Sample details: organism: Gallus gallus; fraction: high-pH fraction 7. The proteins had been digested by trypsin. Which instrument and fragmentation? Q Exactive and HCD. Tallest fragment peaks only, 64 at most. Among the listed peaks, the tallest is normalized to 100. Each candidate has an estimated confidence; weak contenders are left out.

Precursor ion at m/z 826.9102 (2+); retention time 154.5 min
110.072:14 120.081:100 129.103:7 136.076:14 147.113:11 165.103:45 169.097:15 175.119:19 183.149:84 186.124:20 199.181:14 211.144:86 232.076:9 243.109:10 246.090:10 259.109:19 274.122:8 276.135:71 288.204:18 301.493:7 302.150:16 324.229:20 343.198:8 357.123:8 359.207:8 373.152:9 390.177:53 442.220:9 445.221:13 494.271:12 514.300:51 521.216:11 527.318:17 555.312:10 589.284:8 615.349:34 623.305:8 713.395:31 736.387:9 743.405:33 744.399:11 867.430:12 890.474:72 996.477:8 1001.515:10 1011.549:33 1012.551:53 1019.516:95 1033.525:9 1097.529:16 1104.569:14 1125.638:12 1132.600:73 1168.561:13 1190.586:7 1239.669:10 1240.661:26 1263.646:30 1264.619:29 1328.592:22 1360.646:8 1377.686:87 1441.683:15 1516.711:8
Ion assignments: 175.119 = y1 +R, 288.204 = y2 +L, 514.300 = y4 +PE, 615.349 = y5 +T, 743.405 = y6 +Q, 890.474 = y7 +F, 1019.516 = y8 +E, 1132.600 = y9 +L, 1263.646 = y10 +M, 1377.686 = y11 +N, 276.135 = b2 +FQ, 390.177 = b3 +N, 521.216 = b4 +M, 1001.515 = y8-H2O, 1360.646 = y11-NH3, 259.109 = b2-NH3, 373.152 = b3-NH3, 243.109 = int. QN, 246.090 = int. NM, 120.081 = imm(F)
Peptide call: FQNMLEFQTPELR
Conf.: 0.99
PTMs: none; Calculated mass: 1651.8028 Da; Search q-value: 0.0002; Species: Gallus gallus